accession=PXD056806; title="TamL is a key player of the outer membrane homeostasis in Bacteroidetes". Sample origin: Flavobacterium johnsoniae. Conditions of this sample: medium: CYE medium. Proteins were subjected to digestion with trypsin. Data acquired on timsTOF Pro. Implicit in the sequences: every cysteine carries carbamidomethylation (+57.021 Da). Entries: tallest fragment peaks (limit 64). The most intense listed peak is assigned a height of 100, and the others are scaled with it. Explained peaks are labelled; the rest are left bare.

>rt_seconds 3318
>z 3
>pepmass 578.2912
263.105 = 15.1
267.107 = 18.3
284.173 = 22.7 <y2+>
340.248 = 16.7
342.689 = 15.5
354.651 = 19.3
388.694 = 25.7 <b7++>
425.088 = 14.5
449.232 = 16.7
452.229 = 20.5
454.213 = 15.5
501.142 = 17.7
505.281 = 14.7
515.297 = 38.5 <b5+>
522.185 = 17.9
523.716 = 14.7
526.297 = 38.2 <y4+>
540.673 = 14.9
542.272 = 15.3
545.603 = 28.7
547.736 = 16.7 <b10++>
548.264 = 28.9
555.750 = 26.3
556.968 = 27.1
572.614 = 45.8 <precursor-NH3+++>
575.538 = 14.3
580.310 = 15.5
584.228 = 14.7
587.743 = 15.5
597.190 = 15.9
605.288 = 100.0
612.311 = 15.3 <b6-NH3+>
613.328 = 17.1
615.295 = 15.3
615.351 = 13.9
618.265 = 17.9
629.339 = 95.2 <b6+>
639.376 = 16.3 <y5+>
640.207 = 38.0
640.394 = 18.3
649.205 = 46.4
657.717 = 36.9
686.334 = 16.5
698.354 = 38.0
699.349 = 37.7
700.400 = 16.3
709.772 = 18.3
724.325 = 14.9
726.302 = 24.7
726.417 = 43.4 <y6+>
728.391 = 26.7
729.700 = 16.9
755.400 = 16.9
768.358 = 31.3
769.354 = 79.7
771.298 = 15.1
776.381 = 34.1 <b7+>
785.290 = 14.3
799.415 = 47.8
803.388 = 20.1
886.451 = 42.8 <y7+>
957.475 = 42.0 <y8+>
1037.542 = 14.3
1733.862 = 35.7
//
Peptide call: KAMLANM[+15.9949]ACSLIEHK (prob. 0.99)
Molecular formula: C72H125N21O22S3 | Calculated monoisotopic mass: 1731.8470 Da | Precursor error: +2.7 ppm | Bond coverage: 8 of 14 | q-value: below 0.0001 | Protein match: Large ribosomal subunit protein bL17 (rplQ, A5FN14) | Residues: 18-32 | Precursor neutral mass: 1731.852 Da | Order not shown by the fragments: K1-A5, I12-E13, H14-K15